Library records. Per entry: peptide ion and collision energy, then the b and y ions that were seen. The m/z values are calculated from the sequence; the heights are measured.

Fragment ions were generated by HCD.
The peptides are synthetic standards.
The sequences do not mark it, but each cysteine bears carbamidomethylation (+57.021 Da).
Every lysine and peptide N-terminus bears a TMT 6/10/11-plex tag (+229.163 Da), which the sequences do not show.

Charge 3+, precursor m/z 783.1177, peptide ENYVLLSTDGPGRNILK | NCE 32
359.213 / 42 [b1], 376.276 / 83 [y1], 542.345 / 999 [y8++], 636.319 / 42 [b3], 735.387 / 83 [b4],
750.441 / 42 [y12++], 848.472 / 83 [b5], 961.556 / 42 [b6], 1264.662 / 208 [b9]

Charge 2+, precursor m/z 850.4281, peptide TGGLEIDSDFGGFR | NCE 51
175.119 / 999 [y1], 322.187 / 90 [y2], 331.218 / 350 [b1], 379.209 / 80 [y3], 388.239 / 330 [b2],
436.230 / 180 [y4], 445.261 / 939 [b3], 558.345 / 599 [b4], 583.299 / 749 [y5], 687.387 / 669 [b5],
698.326 / 20 [y6], 785.358 / 120 [y7], 800.472 / 50 [b6], 915.498 / 80 [b7], 1117.557 / 40 [b9]

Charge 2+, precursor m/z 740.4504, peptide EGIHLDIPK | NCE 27
359.213 / 170 [b1], 376.276 / 150 [y1], 416.234 / 80 [b2], 473.328 / 999 [y2], 476.295 / 60 [y6++],
529.318 / 410 [b3], 561.348 / 100 [y8++], 586.413 / 949 [y3], 666.377 / 350 [b4], 701.440 / 290 [y4],
779.461 / 200 [b5], 814.524 / 190 [y5], 894.488 / 989 [b6], 951.582 / 310 [y6], 1007.572 / 460 [b7],
1121.688 / 80 [y8]